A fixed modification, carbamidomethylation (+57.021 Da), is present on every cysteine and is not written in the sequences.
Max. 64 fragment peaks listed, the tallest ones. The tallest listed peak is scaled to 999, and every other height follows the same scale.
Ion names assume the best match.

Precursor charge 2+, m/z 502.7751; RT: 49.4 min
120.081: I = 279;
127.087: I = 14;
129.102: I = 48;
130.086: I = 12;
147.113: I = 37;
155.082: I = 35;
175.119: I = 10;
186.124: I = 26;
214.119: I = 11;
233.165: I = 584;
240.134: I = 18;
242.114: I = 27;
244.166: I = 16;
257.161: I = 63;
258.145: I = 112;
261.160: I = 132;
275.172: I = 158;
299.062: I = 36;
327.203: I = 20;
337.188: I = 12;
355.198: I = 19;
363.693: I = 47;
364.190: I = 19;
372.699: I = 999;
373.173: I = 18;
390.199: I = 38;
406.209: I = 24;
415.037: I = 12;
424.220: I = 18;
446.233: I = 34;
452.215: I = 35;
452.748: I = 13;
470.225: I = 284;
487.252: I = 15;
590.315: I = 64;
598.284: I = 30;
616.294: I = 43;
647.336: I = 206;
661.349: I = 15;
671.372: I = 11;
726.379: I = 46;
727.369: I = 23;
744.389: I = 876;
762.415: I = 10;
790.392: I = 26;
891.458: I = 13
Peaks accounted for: y1 = 147.11 | y2 = 275.17 | y3 = 390.20 | y5 = 590.32 | y6 = 647.34 | y7 = 744.39 | y7++ = 372.70 | y8 = 891.46 | y8++ = 446.23 | b2 = 261.16 | y1-H2O = 129.10 | y1-NH3 = 130.09 | y2-H2O = 257.16 | y2-NH3 = 258.15 | y3-NH3 = 373.17 | y7-H2O = 726.38 | y7-NH3 = 727.37 | y7-H2O++ = 363.69 | a2 = 233.17 | internal PG-CO = 127.09 | internal PG = 155.08 | internal PGS = 242.11 | internal PGSL = 355.20 | internal PGSLD = 470.23 | internal PGSLDQ = 598.28 | immonium F = 120.08
Possible identities:
1. LFPGSLDQK, probability 99%
Monoisotopic mass: 1003.5338 Da; Matched intensity: 91%; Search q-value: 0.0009

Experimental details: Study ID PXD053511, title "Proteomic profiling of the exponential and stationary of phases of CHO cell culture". Taxonomy: Cricetulus griseus. Conditions of this sample: strain: CHO-K1GS (non-antibody producing); material: cell pellet; medium: CD FortiCHO with 4 mM L-glutamine; treatment: cycloheximide before harvest; dose: 100 µg/ml for 5 min; time: 96 h (exponential phase). Digestion was done with trypsin. Acquired on Orbitrap Eclipse with HCD.